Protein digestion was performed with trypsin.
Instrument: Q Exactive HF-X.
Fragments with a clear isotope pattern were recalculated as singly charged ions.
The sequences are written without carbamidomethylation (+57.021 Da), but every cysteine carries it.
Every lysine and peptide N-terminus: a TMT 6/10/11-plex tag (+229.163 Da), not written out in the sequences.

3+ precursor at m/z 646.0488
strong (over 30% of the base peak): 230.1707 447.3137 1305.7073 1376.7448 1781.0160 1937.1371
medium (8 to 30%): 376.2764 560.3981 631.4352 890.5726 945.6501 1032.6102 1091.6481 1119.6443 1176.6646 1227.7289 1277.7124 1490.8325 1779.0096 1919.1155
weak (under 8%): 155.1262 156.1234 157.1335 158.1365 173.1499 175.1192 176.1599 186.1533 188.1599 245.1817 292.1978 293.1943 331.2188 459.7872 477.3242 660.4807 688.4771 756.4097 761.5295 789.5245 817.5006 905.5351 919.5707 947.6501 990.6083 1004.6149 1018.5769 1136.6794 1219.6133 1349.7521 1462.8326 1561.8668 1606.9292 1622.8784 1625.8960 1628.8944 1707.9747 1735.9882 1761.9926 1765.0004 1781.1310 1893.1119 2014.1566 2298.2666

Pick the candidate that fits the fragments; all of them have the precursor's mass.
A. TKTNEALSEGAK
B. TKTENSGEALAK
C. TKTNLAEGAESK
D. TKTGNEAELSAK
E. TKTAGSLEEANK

Choose B, TKTENSGEALAK. Count the b and y ions that match: 6 for A, 15 for B, 4 for C, 5 for D and 5 for E.

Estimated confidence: almost certain
Fragment matches: 230.1707 (cleaved tag) | 331.2188 (b1) | 376.2764 (y1) | 447.3137 (y2) | 459.7872 (b4^2+) | 560.3981 (y3) | 631.4352 (y4) | 660.4807 (a2) | 688.4771 (b2) | 761.5295 (a3) | 789.5245 (b3) | 817.5006 (y6) | 1004.6149 (a5) | 1018.5769 (y8) | 1032.6102 (b5) | 1091.6481 (a6) | 1119.6443 (b6) | 1176.6646 (b7) | 1277.7124 (a8) | 1305.7073 (b8) | 1376.7448 (b9)